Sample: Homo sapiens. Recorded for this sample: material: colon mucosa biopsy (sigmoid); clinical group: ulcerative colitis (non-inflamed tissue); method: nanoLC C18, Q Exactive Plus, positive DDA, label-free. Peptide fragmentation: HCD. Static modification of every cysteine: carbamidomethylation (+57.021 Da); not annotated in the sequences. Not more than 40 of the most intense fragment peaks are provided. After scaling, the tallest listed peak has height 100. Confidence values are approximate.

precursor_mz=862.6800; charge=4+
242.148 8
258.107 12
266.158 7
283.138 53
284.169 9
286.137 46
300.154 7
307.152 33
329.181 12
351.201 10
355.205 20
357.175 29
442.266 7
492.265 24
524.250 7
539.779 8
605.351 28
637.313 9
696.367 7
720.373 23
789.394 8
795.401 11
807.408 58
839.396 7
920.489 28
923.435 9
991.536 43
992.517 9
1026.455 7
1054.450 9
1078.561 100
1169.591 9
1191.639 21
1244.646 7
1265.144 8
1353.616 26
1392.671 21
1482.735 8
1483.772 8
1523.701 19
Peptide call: HGKKVADALTN[Deamidated]AVAHVDDMPNALSALSDLHAHK, probability 45% / HGKKVADALTNAVAHVDDMPN[Deamidated]ALSALSDLHAHK, probability 25% / HGKKVADALTNAVAHVDDMPNALSALSDLHAHK via the M+1 peak, probability 20%
Protein: Hemoglobin subunit alpha (HBA1, P69905)
Protein positions: 59-91
Taxon: Homo sapiens
Observed mass: 3446.691 Da
Marked peaks, taking the likeliest candidate: 284.17 (y2) | 355.21 (y3) | 492.27 (y4) | 605.35 (y5) | 720.37 (y6) | 807.41 (y7) | 920.49 (y8) | 991.54 (y9) | 1078.56 (y10) | 539.78 (y10++) | 1191.64 (y11) | 266.16 (y2-H2O) | 789.39 (y7-H2O) | 1244.65 (y12-H2O) | 242.15 (internal-AVA) | 258.11 (internal-ADA) | 283.14 (internal-PNA) | 286.14 (internal-VAD) | 300.15 (internal-DAL) | 357.18 (internal-VADA)